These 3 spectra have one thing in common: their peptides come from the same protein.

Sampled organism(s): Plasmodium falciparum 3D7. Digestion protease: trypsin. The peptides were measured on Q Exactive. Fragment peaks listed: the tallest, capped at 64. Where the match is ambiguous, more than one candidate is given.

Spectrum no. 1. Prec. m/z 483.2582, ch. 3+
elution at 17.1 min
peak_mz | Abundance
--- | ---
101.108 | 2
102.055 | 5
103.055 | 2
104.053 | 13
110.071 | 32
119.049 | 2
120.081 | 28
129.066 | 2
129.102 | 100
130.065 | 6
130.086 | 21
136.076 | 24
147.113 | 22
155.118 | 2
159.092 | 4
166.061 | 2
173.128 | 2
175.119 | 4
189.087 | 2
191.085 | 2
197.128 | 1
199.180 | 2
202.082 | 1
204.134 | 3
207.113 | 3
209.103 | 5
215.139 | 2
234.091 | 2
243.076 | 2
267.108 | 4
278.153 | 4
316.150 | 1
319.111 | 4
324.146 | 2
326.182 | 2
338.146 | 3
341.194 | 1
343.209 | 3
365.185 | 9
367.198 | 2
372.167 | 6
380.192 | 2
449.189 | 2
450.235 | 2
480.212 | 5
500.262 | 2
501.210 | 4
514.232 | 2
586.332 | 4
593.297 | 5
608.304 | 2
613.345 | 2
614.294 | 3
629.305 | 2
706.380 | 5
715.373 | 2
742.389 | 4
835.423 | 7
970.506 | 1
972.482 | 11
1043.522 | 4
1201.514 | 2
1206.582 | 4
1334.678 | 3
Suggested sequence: IKYAHEIIDSMK
Conf.: near certain
Annotated peaks:
ion	m/z
y1	147.113
y2	278.153
y3	365.185
y4	480.212
y5	593.297
y6	706.380
y7	835.423
y8	972.482
y9	1043.522
y10	1206.582
y11	1334.678
b5	613.345
b6	742.389
y1-H2O	129.102
y1-NH3	130.086
internal AH	209.103
internal HE	267.108
internal IDS	316.150
internal AHE	338.146
internal YAH	372.167
internal HEI	380.192
internal KYAH	500.262
internal YAHE	501.210
imm(K)	101.108
imm(E)	102.055
imm(M)	104.053
imm(H)	110.071
imm(Y)	136.076

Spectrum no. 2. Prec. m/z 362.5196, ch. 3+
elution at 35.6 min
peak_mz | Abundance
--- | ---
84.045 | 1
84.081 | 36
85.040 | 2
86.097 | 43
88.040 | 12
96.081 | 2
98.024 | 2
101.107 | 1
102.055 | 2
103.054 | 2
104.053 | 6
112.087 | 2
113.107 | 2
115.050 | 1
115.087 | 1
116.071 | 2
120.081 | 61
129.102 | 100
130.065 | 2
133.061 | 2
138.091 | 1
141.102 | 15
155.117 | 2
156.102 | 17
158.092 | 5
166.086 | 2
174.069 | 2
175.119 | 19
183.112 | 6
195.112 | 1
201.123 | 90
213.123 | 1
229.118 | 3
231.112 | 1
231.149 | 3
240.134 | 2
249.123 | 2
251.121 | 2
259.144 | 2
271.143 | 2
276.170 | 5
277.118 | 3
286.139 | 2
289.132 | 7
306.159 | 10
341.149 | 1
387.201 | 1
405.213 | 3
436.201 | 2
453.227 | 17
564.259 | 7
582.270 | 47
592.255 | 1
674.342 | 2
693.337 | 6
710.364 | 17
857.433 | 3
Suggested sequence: DIFKEFMR
Conf.: near certain
Annotated peaks:
ion	m/z
y1	175.119
y2	306.159
y3	453.227
y4	582.270
y5	710.364
y6	857.433
b2	229.118
y1-NH3	158.092
y2-NH3	289.132
y3-NH3	436.201
y4-H2O	564.259
y5-NH3	693.337
a1	88.040
a2	201.123
internal EF-CO	249.123
internal FK	276.170
internal EF	277.118
internal FKE-H2O	387.201
internal FKE	405.213
imm(E-H2O)	84.045
imm(K-NH3)	84.081
imm(L/I)	86.097
imm(K)	101.107
imm(E)	102.055
imm(M)	104.053
imm(R-NH3)	112.087
imm(F)	120.081

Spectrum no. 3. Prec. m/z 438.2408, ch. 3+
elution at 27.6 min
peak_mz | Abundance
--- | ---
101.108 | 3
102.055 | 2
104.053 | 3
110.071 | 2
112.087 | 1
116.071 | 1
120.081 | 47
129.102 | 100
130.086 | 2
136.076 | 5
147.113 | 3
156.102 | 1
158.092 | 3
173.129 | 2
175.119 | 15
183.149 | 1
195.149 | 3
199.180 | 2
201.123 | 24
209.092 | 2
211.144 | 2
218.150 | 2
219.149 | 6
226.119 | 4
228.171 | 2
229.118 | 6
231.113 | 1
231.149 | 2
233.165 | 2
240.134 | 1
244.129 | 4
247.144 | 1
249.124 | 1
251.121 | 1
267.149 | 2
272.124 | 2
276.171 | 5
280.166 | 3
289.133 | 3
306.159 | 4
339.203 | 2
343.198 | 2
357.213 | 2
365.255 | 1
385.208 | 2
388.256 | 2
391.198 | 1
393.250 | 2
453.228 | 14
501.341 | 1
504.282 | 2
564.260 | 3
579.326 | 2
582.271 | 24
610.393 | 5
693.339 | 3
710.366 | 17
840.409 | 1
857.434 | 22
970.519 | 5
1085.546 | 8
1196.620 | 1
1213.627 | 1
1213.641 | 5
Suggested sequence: VKDIFKEFMR
Conf.: near certain
Annotated peaks:
ion	m/z
y1	175.119
y2	306.159
y3	453.228
y4	582.271
y5	710.366
y6	857.434
y7	970.519
y8	1085.546
y9	1213.641
b2	228.171
b3	343.198
b8 2+	504.282
y1-NH3	158.092
y2-NH3	289.133
y4-H2O	564.260
y5-NH3	693.339
y6-NH3	840.409
y9-NH3	1196.620
b2-NH3	211.144
internal DI-CO	201.123
internal DI	229.118
internal KD	244.129
internal FK	276.171
internal KDI	357.213
imm(K)	101.108
imm(E)	102.055
imm(M)	104.053
imm(R-NH3)	112.087
imm(F)	120.081

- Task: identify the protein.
  Plasmodium RESA N-terminal domain-containing protein (PF3D7_0831400, C0H4Z7).

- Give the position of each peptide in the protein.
  IKYAHEIIDSMK (189-200), VKDIFKEFMR (205-214), DIFKEFMR (207-214).

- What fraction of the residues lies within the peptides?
  Coverage: 22 of 302 residues, 7%.